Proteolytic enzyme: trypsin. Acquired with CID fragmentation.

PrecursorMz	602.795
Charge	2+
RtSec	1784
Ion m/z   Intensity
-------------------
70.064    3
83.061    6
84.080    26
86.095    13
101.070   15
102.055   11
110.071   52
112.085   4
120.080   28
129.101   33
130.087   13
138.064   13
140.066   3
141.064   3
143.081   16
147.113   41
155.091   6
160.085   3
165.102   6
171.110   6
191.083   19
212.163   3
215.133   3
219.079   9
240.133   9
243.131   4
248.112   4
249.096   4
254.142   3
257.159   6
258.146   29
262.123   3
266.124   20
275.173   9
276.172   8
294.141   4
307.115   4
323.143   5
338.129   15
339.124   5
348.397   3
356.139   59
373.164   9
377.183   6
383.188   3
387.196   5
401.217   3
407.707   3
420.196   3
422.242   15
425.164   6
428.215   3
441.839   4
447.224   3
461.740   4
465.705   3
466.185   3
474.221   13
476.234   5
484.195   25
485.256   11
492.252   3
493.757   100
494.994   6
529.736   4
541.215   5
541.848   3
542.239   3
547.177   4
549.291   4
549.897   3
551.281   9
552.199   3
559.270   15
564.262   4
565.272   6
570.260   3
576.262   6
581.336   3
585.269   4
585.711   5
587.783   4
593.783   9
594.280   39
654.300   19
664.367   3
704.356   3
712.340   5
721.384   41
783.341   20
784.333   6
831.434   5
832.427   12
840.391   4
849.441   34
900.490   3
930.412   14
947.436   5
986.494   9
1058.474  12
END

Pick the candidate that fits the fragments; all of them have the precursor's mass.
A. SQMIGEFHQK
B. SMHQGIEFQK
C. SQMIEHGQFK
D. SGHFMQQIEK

SMHQGIEFQK, candidate B.

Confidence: 99%
Interpreted peaks: 84.080 is immonium K-NH3; 86.095 is immonium L/I; 101.070 is immonium Q; 102.055 is immonium E; 110.071 is immonium H; 120.080 is immonium F; 129.101 is y1-H2O+; 130.087 is y1-NH3+; 147.113 is y1+; 171.110 is int(GI); 191.083 is a2+; 219.079 is b2+; 243.131 is int(IE); 257.159 is y2-H2O+; 258.146 is y2-NH3+; 266.124 is int(HQ); 275.173 is y2+; 323.143 is int(HQG); 338.129 is b3-H2O+; 356.139 is b3+; 422.242 is y3+; 428.215 is int(QGIE); 447.224 is int(GIEF); 465.705 is b8++; 466.185 is b4-H2O+; 484.195 is b4+; 493.757 is y8++; 529.736 is b9++; 541.215 is b5+; 551.281 is y4+; 559.270 is y9++; 593.783 is precursor-H2O++; 594.280 is precursor-NH3++; 654.300 is b6+; 664.367 is y5+; 704.356 is y6-NH3+; 721.384 is y6+; 783.341 is b7+; 831.434 is y7-H2O+; 832.427 is y7-NH3+; 849.441 is y7+; 930.412 is b8+; 986.494 is y8+; 1058.474 is b9+